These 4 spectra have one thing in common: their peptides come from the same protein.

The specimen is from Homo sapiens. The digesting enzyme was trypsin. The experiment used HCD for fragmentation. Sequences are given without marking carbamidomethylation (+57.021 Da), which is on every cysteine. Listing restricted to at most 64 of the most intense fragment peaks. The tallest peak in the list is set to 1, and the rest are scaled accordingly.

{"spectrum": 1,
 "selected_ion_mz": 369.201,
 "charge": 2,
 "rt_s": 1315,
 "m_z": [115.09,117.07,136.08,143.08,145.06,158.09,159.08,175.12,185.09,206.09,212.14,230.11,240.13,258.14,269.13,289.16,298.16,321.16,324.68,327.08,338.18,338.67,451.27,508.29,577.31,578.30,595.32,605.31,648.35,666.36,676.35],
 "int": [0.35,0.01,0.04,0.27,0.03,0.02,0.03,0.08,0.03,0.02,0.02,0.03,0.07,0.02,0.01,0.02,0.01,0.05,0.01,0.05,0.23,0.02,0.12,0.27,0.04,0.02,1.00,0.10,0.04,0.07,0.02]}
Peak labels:
175.12 y1+
338.18 y2+
451.27 y3+
508.29 y4+
595.32 y5+
298.16 y5++
666.36 y6+
143.08 b2+
230.11 b3+
158.09 y1-NH3+
321.16 y2-NH3+
577.31 y5-H2O+
289.16 y5-H2O++
648.35 y6-H2O+
324.68 y6-H2O++
269.13 b4-H2O+
115.09 a2+
117.07 SG-CO internal
145.06 SG internal
159.08 AS internal
240.13 SGL-H2O internal
258.14 SGL internal
136.08 imm Y
Interpretation: AASGLYR
Probability correct: 0.99

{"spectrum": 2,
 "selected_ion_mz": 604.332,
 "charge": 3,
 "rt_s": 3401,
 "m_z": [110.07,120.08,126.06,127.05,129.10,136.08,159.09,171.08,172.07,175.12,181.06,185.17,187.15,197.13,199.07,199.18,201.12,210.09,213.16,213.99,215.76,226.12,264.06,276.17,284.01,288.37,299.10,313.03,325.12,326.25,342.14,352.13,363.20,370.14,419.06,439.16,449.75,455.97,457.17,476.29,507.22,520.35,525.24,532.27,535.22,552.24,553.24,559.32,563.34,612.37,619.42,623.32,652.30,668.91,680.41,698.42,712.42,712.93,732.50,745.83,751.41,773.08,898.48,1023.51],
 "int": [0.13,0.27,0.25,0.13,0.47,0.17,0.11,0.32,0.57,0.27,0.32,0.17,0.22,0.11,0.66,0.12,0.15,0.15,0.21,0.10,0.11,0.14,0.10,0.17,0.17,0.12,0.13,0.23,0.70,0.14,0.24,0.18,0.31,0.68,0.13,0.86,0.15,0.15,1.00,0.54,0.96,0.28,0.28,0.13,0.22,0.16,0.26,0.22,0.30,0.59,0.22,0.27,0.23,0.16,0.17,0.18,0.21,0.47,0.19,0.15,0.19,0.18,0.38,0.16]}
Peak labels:
175.12 y1+
276.17 y2+
363.20 y3+
476.29 y4+
623.32 y5+
751.41 y6+
898.48 y7+
449.75 y7++
612.37 y10++
668.91 y11++
712.42 y12++
559.32 y5-CH4SO+
199.07 b2-H2O+
370.14 b4-H2O+
457.17 b5-H2O+
326.25 IVL internal
120.08 imm F
Interpretation: ESGNSIVLLFKM[Oxidation]ISTR
Probability correct: 0.99

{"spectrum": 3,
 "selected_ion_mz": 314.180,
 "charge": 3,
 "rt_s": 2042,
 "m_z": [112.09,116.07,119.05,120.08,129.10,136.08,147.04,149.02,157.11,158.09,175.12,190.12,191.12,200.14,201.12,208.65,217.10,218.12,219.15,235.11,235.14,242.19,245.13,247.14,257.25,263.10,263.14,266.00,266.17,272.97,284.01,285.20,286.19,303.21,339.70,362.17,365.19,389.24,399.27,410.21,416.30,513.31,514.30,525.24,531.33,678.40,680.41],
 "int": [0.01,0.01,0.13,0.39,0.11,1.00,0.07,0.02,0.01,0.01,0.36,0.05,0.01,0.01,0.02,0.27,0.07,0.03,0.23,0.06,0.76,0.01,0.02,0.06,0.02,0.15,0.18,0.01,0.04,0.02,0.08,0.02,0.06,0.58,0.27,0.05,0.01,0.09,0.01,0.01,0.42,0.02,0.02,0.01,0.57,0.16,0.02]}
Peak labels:
175.12 y1+
303.21 y2+
416.30 y3+
208.65 y3++
531.33 y4+
266.17 y4++
678.40 y5+
339.70 y5++
389.24 y6++
263.14 b2+
410.21 b3+
525.24 b4+
157.11 y1-H2O+
158.09 y1-NH3+
285.20 y2-H2O+
286.19 y2-NH3+
399.27 y3-NH3+
200.14 y3-NH3++
513.31 y4-H2O+
514.30 y4-NH3+
245.13 b2-H2O+
235.14 a2+
219.15 VF-CO internal
235.11 FD-CO internal
242.19 IK internal
247.14 VF internal
263.10 FD internal
362.17 VFD internal
112.09 imm R-NH3
120.08 imm F
136.08 imm Y
Interpretation: YVFDIKR
Probability correct: 0.99

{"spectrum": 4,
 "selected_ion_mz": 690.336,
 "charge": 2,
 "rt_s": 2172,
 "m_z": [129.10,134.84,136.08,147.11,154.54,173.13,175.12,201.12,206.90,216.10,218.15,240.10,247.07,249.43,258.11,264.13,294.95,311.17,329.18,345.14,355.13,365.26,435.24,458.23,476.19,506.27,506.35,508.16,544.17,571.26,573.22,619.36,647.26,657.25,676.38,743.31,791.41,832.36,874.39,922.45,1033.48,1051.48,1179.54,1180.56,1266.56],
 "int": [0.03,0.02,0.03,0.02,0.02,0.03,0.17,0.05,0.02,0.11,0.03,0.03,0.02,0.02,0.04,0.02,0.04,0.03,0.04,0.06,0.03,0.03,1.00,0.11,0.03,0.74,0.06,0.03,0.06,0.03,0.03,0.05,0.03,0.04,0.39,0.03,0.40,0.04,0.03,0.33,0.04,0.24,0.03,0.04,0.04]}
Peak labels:
175.12 y1+
435.24 y3+
506.27 y4+
619.36 y5+
676.38 y6+
791.41 y7+
922.45 y8+
1051.48 y9+
1179.54 y10+
201.12 b2+
329.18 b3+
458.23 b4+
874.39 b8+
1033.48 y9-H2O+
311.17 b3-H2O+
571.26 b5-H2O+
743.31 b7-H2O+
173.13 a2+
216.10 SQ internal
247.07 MD internal
258.11 QQ[Deamidated] internal
345.14 SQQ[Deamidated] internal
136.08 imm Y
Interpretation: ISQQ[Deamidated]MDGLAPYR
Probability correct: 0.99

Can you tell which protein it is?
E3 ubiquitin-protein ligase MYLIP (MYLIP, Q8WY64).

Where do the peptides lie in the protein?
ISQQMDGLAPYR (62-73), ESGNSIVLLFKMISTR (244-259), AASGLYR (260-266), YVFDIKR (311-317).

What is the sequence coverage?
The peptides cover 42 of the 445 residues, i.e. 9%.